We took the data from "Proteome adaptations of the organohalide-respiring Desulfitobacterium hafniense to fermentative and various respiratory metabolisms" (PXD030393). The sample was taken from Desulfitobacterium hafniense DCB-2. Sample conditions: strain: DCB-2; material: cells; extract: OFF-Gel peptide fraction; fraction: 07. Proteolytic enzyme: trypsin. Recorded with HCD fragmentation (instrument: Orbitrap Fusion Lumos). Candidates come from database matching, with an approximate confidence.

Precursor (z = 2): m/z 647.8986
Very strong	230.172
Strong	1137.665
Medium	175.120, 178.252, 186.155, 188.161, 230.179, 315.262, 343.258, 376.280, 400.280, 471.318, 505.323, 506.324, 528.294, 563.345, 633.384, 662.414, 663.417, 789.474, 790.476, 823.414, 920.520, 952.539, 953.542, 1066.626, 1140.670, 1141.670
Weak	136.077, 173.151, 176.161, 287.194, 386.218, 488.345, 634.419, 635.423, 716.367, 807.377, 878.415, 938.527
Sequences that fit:
1. (tmt)-IYGVQEK(tmt) (very strong, 99%)
PTMs: a TMT 6/10/11-plex tag on the N-terminus and a TMT 6/10/11-plex tag on K7
Precursor error: +9.9 ppm
Cleavages seen: 6 of 6
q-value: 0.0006
Protein: Small ribosomal subunit protein uS4 (rpsD, B8G1Z3)
Position in protein: 67-73
Protein's organism: Desulfitobacterium hafniense
Residues whose order the peaks leave open: none
Peak assignments: 376.28 [y1] | 505.32 [y2] | 633.38 [y3] | 789.47 [y5] | 952.54 [y6] | 343.26 [b1] | 506.32 [b2] | 563.35 [b3] | 662.41 [b4] | 790.48 [b5] | 315.26 [a1] | 634.42 [a4] | 136.08 [immonium Y] | 230.17 [tag ion]